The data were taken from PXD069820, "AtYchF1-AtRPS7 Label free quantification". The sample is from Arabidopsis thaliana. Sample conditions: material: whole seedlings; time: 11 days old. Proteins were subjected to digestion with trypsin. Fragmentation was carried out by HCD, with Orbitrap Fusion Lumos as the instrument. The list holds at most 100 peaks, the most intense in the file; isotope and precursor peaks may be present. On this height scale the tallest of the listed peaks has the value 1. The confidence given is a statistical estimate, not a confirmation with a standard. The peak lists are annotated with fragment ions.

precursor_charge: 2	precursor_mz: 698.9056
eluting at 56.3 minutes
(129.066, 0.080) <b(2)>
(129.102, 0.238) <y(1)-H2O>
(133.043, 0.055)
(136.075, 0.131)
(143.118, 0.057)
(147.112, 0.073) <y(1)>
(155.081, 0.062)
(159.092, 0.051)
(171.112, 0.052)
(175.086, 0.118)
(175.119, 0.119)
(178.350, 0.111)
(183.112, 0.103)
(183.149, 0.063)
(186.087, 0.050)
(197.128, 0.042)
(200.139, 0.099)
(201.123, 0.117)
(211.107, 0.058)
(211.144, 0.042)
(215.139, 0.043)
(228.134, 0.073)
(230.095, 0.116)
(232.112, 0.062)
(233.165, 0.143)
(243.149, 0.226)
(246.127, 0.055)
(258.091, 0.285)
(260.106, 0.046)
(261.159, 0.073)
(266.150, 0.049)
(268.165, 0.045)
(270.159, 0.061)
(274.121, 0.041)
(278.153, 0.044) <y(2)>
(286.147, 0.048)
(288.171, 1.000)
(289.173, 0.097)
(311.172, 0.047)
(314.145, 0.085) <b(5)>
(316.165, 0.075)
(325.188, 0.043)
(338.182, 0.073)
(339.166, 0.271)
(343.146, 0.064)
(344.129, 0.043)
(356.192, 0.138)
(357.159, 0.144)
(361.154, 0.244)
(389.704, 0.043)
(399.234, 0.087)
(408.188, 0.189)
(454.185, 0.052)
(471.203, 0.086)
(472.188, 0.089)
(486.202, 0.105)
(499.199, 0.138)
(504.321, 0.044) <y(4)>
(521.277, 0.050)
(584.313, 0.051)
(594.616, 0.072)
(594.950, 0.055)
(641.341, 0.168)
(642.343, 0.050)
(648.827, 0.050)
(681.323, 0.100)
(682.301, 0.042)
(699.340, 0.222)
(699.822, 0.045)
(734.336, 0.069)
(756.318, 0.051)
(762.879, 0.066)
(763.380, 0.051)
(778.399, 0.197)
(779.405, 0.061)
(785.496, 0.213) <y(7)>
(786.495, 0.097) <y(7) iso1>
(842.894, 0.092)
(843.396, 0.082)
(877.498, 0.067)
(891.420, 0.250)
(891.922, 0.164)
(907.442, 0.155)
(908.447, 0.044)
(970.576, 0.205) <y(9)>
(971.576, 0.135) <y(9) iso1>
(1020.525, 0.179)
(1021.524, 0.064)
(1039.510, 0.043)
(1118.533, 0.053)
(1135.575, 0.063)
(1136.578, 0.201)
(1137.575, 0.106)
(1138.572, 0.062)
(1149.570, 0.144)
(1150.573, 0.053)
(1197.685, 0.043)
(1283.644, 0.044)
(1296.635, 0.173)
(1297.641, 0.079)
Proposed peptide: GAAGGIGQPLALLMK, probability 90%
Mods: none
Molecular formula: C62H109N17O17S
Matched intensity: 12%
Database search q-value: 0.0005